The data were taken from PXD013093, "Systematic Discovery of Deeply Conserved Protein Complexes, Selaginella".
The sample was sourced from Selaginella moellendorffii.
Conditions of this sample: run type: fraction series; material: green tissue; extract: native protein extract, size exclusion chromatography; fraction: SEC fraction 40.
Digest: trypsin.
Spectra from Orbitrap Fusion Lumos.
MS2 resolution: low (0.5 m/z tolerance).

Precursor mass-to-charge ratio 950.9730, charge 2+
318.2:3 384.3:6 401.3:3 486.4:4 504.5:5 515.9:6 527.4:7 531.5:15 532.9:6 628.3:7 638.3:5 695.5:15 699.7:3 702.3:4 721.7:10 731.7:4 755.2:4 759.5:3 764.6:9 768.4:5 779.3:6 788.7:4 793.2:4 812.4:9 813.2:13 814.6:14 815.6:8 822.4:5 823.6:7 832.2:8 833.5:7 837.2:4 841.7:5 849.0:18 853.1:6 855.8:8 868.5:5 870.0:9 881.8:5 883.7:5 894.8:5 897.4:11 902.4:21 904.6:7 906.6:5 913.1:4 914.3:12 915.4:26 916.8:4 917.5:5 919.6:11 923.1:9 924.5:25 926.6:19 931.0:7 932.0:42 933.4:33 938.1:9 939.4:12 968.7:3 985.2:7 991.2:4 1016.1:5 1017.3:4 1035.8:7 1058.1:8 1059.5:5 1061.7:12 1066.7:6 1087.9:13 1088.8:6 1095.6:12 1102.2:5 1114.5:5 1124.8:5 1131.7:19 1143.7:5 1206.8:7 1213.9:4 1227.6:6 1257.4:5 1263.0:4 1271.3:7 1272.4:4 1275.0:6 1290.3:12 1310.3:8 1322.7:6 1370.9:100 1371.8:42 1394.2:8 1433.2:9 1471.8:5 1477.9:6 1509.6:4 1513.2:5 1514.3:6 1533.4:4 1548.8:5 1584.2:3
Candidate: FAVAAAPAASETPADAAAGGGK [very strong, 99%]
Formula: C82H129N23O29
Monoisotopic mass: 1899.9327 Da
Precursor error: -0.6 ppm
Share of listed intensity explained: 23%
Cleavages seen: 4 of 21
From protein: 60S acidic ribosomal protein P0 (SELMODRAFT_268802, D8SKL7)
Matched peaks:
ion	m/z
y7 or b6	531.5
y17^2	721.7
y10	814.6
y10 M+1	815.6
b11-H2O	968.7
y13	1131.7
y16	1370.9
y16 M+1	1371.8